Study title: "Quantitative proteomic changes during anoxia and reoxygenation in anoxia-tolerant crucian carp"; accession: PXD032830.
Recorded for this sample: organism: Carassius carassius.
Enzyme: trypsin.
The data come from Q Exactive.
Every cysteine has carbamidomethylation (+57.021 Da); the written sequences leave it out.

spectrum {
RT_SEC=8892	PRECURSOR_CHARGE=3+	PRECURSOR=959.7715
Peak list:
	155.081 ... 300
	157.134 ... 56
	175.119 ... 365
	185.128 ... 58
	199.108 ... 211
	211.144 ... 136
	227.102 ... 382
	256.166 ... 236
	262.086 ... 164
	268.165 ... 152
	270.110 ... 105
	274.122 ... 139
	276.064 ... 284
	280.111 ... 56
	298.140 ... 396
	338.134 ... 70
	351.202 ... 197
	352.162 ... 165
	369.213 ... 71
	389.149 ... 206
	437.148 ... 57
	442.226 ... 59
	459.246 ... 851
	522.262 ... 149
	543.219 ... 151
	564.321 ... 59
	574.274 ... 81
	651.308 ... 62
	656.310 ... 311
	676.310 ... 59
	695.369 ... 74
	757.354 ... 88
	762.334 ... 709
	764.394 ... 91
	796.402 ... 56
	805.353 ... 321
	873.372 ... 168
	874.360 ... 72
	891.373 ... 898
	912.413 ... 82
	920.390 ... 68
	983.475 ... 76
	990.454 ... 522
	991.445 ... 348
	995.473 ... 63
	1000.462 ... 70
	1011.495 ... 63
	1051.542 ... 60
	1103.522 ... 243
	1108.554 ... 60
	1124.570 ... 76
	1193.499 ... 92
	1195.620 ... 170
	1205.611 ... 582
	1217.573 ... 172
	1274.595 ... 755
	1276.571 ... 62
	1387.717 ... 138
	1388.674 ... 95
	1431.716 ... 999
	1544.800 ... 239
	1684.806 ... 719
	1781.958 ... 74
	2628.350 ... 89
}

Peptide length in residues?
25 amino acid residues.

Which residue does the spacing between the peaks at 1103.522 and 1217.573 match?
Peak-to-peak difference 114.051; matches asparagine (N), residue mass 114.043.

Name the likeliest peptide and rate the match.
ICDPGLTCFEPEALGNLVEGMDFHR
ID confidence: 0.99
Runners-up: none

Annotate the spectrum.
155.08 (int(PG)) | 157.13 (int(AL-CO)) | 175.12 (y1) | 185.13 (int(AL)) | 199.11 (int(EP-CO)) | 227.10 (int(EP)) | 262.09 (int(TC)) | 268.17 (int(PGL)) | 270.11 (int(DPG)) | 274.12 (b2) | 276.06 (int(CD)) | 298.14 (int(PEA)) | 369.21 (int(PGLT)) | 389.15 (b3) | 437.15 (int(CFE)) | 459.25 (y3) | 543.22 (b5) | 574.27 (y4) | 656.31 (b6) | 676.31 (int(PGLTCF)) | 757.35 (b7) | 762.33 (y6) | 873.37 (y7-H2O) | 891.37 (y7) | 990.45 (y8) | 1103.52 (y9) | 1193.50 (b10) | 1217.57 (y10) | 1274.60 (y11) | 1684.81 (y15)

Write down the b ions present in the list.
b2, b3, b5, b6, b7 and b10.

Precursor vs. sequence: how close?
The calculated value is m/z 959.7717, and the resulting error is -0.2 ppm.

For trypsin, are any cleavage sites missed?
None.

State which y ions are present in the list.
y1, y3, y4, y6, y7, y8, y9, y10, y11 and y15.